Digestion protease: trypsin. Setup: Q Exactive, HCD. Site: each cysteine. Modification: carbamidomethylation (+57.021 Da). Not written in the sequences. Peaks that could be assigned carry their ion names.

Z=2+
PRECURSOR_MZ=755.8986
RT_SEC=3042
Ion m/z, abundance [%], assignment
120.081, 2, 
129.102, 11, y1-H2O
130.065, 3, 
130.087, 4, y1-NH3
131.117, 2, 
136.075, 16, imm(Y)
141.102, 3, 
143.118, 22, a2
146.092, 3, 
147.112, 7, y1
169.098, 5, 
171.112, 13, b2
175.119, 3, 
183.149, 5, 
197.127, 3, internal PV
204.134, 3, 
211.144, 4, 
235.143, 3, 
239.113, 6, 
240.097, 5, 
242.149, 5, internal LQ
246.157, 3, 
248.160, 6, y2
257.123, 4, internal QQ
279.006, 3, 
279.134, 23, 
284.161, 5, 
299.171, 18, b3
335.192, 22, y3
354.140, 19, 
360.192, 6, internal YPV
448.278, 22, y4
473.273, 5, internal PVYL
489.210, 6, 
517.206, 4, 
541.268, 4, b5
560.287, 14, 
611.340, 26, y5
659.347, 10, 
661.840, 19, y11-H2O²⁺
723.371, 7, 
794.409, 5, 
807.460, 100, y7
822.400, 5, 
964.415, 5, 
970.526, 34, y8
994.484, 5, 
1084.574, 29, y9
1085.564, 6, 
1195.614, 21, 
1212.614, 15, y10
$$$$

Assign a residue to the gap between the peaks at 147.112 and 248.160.
The spacing of 101.048 matches threonine (T), whose residue mass is 101.048.

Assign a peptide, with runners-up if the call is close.
1. GLQQNYPVYLSTK, high

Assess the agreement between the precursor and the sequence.
The error is -0.1 ppm, given a calculated m/z of 755.8986.

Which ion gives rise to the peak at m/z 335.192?
The ion y3 gives the peak at m/z 335.192; it corresponds to the last 3 residues (STK), charge 1+.